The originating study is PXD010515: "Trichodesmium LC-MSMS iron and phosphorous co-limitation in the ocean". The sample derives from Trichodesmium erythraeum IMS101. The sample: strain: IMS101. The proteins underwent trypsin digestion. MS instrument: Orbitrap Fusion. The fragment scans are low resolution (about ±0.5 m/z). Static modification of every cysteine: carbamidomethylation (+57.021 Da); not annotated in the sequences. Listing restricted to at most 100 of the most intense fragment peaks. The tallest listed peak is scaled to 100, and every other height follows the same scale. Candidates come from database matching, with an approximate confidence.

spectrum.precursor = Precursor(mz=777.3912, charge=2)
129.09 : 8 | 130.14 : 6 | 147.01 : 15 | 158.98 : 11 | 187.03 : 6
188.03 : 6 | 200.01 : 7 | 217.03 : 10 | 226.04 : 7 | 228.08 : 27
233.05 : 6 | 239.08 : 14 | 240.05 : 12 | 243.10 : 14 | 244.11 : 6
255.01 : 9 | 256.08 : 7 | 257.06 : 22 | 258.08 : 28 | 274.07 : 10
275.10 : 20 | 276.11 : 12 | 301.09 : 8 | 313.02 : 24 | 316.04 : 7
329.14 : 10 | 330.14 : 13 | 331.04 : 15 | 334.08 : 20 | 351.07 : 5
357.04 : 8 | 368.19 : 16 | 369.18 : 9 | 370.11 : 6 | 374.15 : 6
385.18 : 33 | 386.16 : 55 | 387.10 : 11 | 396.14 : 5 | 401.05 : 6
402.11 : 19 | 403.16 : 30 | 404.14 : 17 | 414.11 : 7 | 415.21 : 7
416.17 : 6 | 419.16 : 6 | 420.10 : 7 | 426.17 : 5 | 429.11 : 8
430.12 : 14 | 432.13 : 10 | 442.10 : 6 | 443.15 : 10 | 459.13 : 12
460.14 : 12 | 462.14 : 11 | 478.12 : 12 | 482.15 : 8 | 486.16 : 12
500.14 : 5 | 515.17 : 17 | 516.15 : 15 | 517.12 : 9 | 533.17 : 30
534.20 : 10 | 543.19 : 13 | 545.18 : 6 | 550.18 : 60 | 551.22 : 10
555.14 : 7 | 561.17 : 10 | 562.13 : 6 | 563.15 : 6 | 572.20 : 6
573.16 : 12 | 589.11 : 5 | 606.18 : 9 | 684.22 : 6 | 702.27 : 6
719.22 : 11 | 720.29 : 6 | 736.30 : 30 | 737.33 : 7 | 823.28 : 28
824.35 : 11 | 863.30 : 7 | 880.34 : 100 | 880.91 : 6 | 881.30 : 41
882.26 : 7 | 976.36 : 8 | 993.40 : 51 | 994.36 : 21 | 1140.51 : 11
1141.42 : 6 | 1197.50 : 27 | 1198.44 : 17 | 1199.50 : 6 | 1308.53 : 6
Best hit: GGIEGFLGSWFQQK 0.99
Calculated mass: 1552.7674 Da | Precursor error: +0.3 ppm | Bonds covered: 11 of 13 | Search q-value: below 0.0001 | Observed mass: 1552.768 Da | Order taken from the database: G1-I3
Fragment matches:
* 880.34 = y7
* 550.18 = y4
* 386.16 = a5 or y3-NH3
* 993.40 = y8
* 385.18 = y3-H2O
* 533.17 = a6 or y4-NH3
* 403.16 = y3
* 736.30 = y5
* 823.28 = y6
* 258.08 = y2-NH3
* 1197.50 = y10
* 228.08 = b3
* 257.06 = y2-H2O
* 994.36 = y8 13C
* 275.10 = y2
* 1198.44 = y10 13C
* 147.01 = y1
* 543.19 = b6-H2O
* 1140.51 = y9
* 158.98 = imm. W
* 719.22 = y5-NH3
* 824.35 = y6 13C
* 551.22 = y4 13C
* 561.17 = b6
* 329.14 = a4
* 357.04 = b4
* 737.33 = y5 13C
* 863.30 = y7-NH3
* 200.01 = a3
* 414.11 = b5
* 1141.42 = y9 13C
* 1308.53 = y11-H2O
* 396.14 = b5-H2O